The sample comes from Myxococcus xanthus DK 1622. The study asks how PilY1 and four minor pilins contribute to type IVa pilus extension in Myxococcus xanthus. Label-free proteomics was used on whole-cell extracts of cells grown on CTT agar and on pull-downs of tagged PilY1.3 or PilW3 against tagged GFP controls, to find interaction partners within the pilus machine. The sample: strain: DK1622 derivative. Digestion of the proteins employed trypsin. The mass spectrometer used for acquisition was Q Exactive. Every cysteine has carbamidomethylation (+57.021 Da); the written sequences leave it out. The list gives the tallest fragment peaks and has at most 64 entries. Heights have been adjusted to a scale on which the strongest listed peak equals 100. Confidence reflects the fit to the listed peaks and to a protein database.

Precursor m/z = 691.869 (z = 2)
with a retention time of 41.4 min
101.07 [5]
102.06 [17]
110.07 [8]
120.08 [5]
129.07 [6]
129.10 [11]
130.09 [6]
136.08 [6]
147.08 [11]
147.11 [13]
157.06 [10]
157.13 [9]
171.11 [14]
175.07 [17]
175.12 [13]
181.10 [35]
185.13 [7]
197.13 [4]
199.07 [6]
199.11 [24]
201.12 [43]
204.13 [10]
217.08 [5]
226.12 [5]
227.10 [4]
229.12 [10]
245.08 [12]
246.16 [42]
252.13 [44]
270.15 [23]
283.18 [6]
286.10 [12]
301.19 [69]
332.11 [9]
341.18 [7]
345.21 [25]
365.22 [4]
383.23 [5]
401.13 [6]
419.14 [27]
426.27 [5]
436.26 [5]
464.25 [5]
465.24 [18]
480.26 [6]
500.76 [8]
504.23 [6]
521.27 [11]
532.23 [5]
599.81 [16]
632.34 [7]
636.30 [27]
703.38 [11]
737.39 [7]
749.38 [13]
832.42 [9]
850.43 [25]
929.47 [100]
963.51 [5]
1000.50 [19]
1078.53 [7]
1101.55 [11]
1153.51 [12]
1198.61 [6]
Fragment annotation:
mz,ion
102.06,immonium E
157.13,a2
175.12,y1
185.13,b2
246.16,y2
252.13,int. APT-H2O
270.15,int. APT
341.18,int. APTA
365.22,b4-H2O
383.23,b4
436.26,b5-H2O
465.24,y9^2
500.76,y10^2
599.81,y12^2
632.34,y6
703.38,y7
832.42,y8
929.47,y9
1000.50,y10
1101.55,y11
1198.61,y12
Putative peptide: LAPTAPEASALDAR - 0.99
PTMs: none
Molecular formula: C59H99N17O21
Calculated mass: 1381.7201 Da
Cleavages seen: 9 of 13
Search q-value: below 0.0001
Residues the ladder does not order: L1-A2, S9-D12
Likely also present: SSEDITLDGYPGK, charge 2, m/z 691.33; its peaks: y1 147.11, b2 175.07, y2 204.13, y3 301.19, b4 419.14, y4 464.25, y5 521.27, b5 532.23, y6 636.30, y7 749.38, y8 850.43, y9 963.51